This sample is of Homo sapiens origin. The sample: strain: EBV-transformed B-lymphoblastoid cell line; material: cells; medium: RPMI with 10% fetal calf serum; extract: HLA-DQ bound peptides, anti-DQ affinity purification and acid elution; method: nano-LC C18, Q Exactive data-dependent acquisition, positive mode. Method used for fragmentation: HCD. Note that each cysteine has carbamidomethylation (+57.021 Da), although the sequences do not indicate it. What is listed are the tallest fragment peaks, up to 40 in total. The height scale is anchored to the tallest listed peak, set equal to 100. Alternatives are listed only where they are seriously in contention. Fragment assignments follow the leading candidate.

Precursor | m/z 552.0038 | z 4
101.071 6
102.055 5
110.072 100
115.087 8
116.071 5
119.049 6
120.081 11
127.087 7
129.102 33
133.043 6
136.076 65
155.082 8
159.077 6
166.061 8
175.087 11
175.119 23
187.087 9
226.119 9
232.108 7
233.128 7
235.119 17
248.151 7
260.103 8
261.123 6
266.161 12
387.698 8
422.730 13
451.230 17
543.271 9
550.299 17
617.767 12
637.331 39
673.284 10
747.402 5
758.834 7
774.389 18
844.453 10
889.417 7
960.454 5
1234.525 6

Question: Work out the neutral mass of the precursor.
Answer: 2203.986 Da, found by subtracting 1.00728 from the m/z and multiplying the difference by 4.

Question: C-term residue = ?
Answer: R, arginine.

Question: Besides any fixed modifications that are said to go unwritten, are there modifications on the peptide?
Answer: No modification to report.

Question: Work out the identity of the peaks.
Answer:
175.119,y(1)+
451.230,y(3)+
226.119,y(3)++
550.299,y(4)+
637.331,y(5)+
774.389,y(6)+
387.698,y(6)++
889.417,y(7)+
960.454,y(8)+
1234.525,y(11)+
617.767,y(11)++
758.834,y(14)++
261.123,b(2)+
673.284,y(12)-NH3++
233.128,a(2)+
127.087,int GP-CO
155.082,int GP
235.119,int PH
266.161,int HK
101.071,Q immonium
102.055,E immonium
110.072,H immonium
120.081,F immonium
133.043,C(cam) immonium
136.076,Y immonium

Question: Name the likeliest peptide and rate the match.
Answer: YPHKYGPQGGCADHSVFER, probability 0.99

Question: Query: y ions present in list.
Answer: y1, y3, y4, y5, y6, y7, y8, y11 and y14.

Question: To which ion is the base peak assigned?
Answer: At m/z 110.072: H immonium, corresponding to the immonium ion of histidine.

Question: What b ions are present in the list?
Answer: b2.